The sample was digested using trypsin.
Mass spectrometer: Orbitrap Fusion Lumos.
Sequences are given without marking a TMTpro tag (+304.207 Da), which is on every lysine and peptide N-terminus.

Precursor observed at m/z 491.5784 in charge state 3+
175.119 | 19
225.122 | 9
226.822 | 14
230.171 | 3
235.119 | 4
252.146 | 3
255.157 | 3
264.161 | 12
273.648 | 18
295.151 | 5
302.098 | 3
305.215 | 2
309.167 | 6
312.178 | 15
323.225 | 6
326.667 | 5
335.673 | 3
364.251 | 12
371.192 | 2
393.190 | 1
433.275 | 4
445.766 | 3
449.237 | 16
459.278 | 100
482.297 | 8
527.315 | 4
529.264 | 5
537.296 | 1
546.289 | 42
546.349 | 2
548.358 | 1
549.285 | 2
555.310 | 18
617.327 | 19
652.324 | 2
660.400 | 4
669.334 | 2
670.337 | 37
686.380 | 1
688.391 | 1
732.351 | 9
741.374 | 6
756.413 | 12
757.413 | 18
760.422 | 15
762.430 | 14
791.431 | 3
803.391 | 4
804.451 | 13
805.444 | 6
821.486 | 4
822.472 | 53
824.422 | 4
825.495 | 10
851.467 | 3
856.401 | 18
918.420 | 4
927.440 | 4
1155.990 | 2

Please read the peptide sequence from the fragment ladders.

Since the precursor at m/z 491.5784 has charge 3+, its neutral mass is 1471.713 Da.

With water plus a proton (19.018) as the starting point, the y ladder from the C-terminus reads:
y1 175.119: +156.101 = R
y2 312.178: +137.059 = H
y3 449.237: +137.059 = H
y4 546.289: +97.052 = P
y5 617.327: +71.038 = A
y6 732.351: +115.024 = D
y7 803.391: +71.040 = A
y8 918.420: +115.029 = D
Delta (MH+ - last y): 554.30 = possibly C + F, or S + Y, after taking off the terminal +304.21

b ladder, read from the N-terminal end, beginning with a proton (1.007):
b2 555.310: +554.303 = possibly C + F, or S + Y, after taking off the terminal +304.21
b3 670.337: +115.027 = D
b4 741.374: +71.037 = A
b5 856.401: +115.027 = D
b6 927.440: +71.039 = A

The steps fix [554.303]DADAPHHR, where a mass stands for residues that they leave open.

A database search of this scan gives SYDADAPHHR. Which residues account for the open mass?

The gap of 554.303 is [+304.2071]-SY, calculated 554.303.
Whole peptide: calculated 1471.713 Da, measured 1471.713.

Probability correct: 99%
Matched peaks: 175.12 y1; 312.18 y2; 449.24 y3; 225.12 y3 2+; 546.29 y4; 273.65 y4 2+; 617.33 y5; 309.17 y5 2+; 732.35 y6; 803.39 y7; 918.42 y8; 555.31 b2; 670.34 b3; 741.37 b4; 856.40 b5; 927.44 b6; 295.15 y2-NH3; 529.26 y4-NH3; 393.19 y7-H2O 2+; 537.30 b2-H2O; 652.32 b3-H2O; 364.25 a1; 527.32 a2; 235.12 int. PH; 302.10 int. DAD; 305.22 cleaved tag